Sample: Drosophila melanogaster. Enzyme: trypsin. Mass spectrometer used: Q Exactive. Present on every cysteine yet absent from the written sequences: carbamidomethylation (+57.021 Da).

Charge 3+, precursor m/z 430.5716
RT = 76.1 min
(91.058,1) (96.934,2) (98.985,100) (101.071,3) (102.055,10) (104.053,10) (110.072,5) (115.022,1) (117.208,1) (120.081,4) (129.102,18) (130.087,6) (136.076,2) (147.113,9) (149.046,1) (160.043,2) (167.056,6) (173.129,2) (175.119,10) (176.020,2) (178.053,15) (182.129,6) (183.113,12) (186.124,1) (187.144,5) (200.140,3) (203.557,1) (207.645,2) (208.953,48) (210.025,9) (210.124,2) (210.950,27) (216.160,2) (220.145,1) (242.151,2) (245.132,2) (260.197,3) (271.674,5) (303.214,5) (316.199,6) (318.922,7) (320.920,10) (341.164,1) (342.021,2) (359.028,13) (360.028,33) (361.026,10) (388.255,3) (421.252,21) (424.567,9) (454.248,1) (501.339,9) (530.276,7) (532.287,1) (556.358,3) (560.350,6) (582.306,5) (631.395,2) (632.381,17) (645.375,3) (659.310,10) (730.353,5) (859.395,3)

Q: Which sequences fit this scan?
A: MRLEEAEKKR - near certain

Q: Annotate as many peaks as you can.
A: 102.055 (imm E), 104.053 (imm M), 175.119 (y1), 207.645 (y3-17^2), 216.160 (y3^2), 271.674 (y4-18^2), 303.214 (y2), 316.199 (y5^2), 424.567 (p-18^3), 530.276 (b4), 560.350 (y4), 631.395 (y5), 659.310 (b5), 730.353 (b6), 859.395 (b7)

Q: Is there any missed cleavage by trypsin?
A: 3 left uncut: after R2, K8 and K9.

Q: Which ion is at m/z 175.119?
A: The peak at m/z 175.119 belongs to y1, i.e. the last residue (R), charge 1+.

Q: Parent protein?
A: Troponin T, skeletal muscle (up, P19351), residues 120 to 129; it is shared, with other genes numbering 1.